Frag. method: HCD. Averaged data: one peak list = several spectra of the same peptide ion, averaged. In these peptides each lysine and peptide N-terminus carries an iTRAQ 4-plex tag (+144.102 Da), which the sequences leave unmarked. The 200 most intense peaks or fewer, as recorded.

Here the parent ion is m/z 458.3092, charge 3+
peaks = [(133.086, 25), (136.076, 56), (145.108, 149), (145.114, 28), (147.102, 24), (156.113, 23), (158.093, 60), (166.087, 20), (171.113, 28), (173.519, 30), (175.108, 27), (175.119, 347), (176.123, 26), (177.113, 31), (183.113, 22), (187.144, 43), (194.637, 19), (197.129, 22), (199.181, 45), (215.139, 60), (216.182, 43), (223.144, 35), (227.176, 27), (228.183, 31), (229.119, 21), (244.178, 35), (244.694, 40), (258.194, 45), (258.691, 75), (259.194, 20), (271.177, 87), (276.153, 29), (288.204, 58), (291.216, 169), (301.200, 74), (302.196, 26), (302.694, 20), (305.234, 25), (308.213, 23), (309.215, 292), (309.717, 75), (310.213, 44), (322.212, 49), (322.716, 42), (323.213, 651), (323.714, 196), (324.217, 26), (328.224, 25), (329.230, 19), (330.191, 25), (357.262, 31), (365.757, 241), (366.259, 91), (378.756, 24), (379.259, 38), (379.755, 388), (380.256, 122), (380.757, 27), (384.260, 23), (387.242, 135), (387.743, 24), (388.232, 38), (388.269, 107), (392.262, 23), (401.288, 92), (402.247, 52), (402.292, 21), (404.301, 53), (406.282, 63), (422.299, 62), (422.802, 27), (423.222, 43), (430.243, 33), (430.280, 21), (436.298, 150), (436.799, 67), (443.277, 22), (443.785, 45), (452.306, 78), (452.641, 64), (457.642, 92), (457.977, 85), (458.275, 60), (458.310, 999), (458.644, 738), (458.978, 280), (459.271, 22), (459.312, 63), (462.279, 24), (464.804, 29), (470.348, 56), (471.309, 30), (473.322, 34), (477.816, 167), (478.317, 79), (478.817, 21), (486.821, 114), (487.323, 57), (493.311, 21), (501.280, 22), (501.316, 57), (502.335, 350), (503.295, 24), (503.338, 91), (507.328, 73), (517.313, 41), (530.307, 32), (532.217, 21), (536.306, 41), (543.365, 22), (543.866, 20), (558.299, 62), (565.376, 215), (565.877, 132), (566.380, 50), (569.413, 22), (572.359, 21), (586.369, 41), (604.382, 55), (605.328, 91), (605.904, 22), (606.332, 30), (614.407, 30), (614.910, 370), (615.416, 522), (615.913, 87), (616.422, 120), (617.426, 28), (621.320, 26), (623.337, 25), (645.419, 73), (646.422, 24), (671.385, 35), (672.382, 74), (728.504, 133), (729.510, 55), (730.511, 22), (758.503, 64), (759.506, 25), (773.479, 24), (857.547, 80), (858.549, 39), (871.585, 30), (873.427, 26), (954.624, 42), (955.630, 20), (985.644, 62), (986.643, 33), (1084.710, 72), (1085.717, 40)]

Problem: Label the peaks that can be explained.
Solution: 145.108 -> whole tag | 158.093 -> y_1-NH3 | 175.119 -> y_1 | 176.123 -> y_1 13C | 187.144 -> int LT-CO | 197.129 -> int LT-H2O | 199.181 -> int LL-CO | 215.139 -> int LT | 216.182 -> a_1 | 227.176 -> int LL | 244.178 -> b_1 | 258.691 -> b_2(2+) | 259.194 -> b_2(2+) 13C | 271.177 -> y_2-NH3 | 288.204 -> y_2 | 308.213 -> y_5(2+) | 310.213 -> int LLT-H2O | 323.213 -> b_3(2+) | 323.714 -> b_3(2+) 13C | 324.217 -> b_3(2+) 13C2 | 328.224 -> int LLT | 379.755 -> b_4(2+) | 380.256 -> b_4(2+) 13C | 380.757 -> b_4(2+) 13C2 | 384.260 -> y_3-NH3 | 401.288 -> y_3 | 402.247 -> int KE | 402.292 -> y_3 13C | 436.298 -> b_5(2+) | 436.799 -> b_5(2+) 13C | 452.306 -> parent-H2O(3+) | 452.641 -> parent-H2O(3+) 13C | 458.310 -> parent(3+) | 458.644 -> parent(3+) 13C | 458.978 -> parent(3+) 13C2 | 459.312 -> parent(3+) 13C3 | 477.816 -> b_6-H2O(2+) | 478.317 -> b_6-H2O(2+) 13C | 478.817 -> b_6-H2O(2+) 13C2 | 486.821 -> b_6(2+) | 487.323 -> b_6(2+) 13C | 502.335 -> y_4 | 503.338 -> y_4 13C | 543.365 -> b_7(2+) | 543.866 -> b_7(2+) 13C | 565.376 -> y_8(2+) | 565.877 -> y_8(2+) 13C | 566.380 -> y_8(2+) 13C2 | 615.416 -> y_5 | 616.422 -> y_5 13C | 617.426 -> y_5 13C2 | 645.419 -> b_3 | 646.422 -> b_3 13C | 728.504 -> y_6 | 729.510 -> y_6 13C | 730.511 -> a_4 | 758.503 -> b_4 | 759.506 -> b_4 13C | 857.547 -> y_7 | 858.549 -> y_7 13C | 871.585 -> b_5 | 954.624 -> b_6-H2O | 955.630 -> b_6-H2O 13C

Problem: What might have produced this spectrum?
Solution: VKELLTLIR (confidence 0.99)

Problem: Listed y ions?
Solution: y1, y2, y3, y4, y5, y6, y7 and y8.

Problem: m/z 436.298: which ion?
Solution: You are looking at b_5(2+) at m/z 436.298, which corresponds to the first 5 residues (VKELL), charge 2+.